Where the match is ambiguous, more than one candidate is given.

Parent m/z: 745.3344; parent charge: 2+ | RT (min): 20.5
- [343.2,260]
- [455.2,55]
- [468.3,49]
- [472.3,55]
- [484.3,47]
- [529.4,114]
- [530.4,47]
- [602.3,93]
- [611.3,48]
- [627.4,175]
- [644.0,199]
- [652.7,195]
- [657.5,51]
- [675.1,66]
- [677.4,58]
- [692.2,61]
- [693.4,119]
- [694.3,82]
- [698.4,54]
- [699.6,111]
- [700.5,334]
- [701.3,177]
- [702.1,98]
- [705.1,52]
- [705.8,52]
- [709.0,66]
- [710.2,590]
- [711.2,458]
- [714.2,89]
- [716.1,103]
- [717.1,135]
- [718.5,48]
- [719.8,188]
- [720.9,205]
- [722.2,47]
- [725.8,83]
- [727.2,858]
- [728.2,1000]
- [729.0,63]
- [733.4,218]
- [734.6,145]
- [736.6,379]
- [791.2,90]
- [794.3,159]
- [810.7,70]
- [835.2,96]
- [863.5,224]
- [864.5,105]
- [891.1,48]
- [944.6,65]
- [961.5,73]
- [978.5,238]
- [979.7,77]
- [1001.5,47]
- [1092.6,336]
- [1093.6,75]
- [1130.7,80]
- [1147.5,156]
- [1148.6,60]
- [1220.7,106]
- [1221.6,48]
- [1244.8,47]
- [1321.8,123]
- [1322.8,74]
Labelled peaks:
343.2,y3
472.3,y4
529.4,y5
700.5,y7
863.5,y8
978.5,y9
1092.6,y10
1220.7,y11
1321.8,y12
710.2,y13++
627.4,b6
1147.5,b11
455.2,y4-NH3
944.6,b9-NH3
1001.5,b10-NH3
484.3,a5
736.6,p-H2O++
530.4,y5 isotope
701.3,y7 isotope
864.5,y8 isotope
1093.6,y10 isotope
1148.6,b11 isotope
1221.6,y11 isotope
1322.8,y12 isotope
Rank 1: APTQNDYGNGEPAR
ID confidence: near certain, 99%
Could also be: none found
Modified residues: none
Monoisotopic mass: 1488.6593 Da
Bonds covered: 10 of 13
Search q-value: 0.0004
Protein: Beta-galactosidase (SAMN02745229_02533, A0A1M5ZPK9)
Protein positions: 840-853
Species: Butyrivibrio fibrisolvens
Residues whose order the peaks leave open: G8-N9, P12-R14

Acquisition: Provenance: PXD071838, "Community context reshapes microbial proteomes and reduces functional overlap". Enzyme used for proteolysis: trypsin. Fragmentation was carried out by CID. Expect fragment mass errors of up to 0.5 m/z.